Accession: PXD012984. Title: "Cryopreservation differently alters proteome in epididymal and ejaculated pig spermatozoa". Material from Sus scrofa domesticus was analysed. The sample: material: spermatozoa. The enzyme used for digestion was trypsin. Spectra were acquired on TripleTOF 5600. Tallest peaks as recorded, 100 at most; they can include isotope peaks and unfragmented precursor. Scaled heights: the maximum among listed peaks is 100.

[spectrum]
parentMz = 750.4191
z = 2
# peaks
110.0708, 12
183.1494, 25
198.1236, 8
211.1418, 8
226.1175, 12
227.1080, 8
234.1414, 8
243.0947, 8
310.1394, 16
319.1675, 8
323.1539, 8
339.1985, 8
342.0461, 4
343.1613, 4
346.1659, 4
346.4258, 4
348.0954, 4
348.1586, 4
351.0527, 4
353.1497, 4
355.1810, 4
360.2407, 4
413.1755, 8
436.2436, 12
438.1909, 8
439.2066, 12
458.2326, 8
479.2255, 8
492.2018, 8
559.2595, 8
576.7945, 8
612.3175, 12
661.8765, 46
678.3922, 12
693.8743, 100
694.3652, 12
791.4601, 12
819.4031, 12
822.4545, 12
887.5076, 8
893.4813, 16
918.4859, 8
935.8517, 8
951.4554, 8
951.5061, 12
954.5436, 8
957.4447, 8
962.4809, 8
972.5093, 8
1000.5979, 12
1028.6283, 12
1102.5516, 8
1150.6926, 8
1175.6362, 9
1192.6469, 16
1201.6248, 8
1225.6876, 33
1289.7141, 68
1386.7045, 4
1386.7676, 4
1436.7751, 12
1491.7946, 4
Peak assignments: 678.39 y6, 791.46 y7 +L, 951.51 y8 +C[Carbamidomethyl], 1192.65 y10 +QL, 1289.71 y11 +P, 1386.77 y12 +P, 693.87 y12++, 211.14 b2 +IP, 822.45 b7, 887.51 y8-CH4SO, 1175.64 y10-NH3, 661.88 y12-CH4SO++, 183.15 a2, 348.16 internal SM[Oxidation]I, 612.32 internal PQLC[Carbamidomethyl]L
ID: IPPQLC[Carbamidomethyl]LLASM[Oxidation]IK (firm, 99%)
Mass error: -1.0 ppm
Intensity explained: 45%
Bonds covered: 6 of 12
Precursor neutral mass: 1498.824 Da
Residues the ladder does not order: Q4-L5, L8-K13